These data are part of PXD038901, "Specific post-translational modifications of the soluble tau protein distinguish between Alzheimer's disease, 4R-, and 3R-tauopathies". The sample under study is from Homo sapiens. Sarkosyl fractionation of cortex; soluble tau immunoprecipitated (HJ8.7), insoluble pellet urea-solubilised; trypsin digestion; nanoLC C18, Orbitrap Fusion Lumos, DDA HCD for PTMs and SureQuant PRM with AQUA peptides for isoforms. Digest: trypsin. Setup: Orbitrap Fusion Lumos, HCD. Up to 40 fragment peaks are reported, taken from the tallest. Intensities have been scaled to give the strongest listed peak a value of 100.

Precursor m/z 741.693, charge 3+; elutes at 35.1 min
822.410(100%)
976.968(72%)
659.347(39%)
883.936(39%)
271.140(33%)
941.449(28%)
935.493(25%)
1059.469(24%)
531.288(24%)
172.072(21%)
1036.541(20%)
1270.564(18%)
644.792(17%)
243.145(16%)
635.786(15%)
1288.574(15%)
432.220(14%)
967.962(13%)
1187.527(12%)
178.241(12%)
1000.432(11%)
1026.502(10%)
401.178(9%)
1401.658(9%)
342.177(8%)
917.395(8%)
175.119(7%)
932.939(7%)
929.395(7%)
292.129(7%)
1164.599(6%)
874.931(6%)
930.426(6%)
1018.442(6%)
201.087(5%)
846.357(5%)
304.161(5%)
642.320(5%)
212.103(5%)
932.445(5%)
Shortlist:
- [Carbamyl]-GAVADTRDTEQTLYQVQER - 80%
- another sequence or form - 20%
Precursor neutral mass: 2222.057 Da
Annotated peaks: 172.072 b2; 175.119 y1; 243.145 a3; 271.140 b3; 292.129 YQ internal; 304.161 y2; 342.177 b4; 432.220 y3; 531.288 y4; 635.786 b12-H2O^2+; 642.320 y5-NH3; 644.792 b12^2+; 659.347 y5; 822.410 y6; 874.931 y14-H2O^2+; 883.936 y14^2+; 930.426 b9; 932.445 y15-H2O^2+; 932.939 y15-NH3^2+; 935.493 y7; 941.449 y15^2+; 967.962 y16-H2O^2+; 976.968 y16^2+; 1026.502 y17^2+; 1036.541 y8; 1059.469 b10; 1164.599 y9; 1187.527 b11; 1270.564 b12-H2O; 1288.574 b12; 1401.658 b13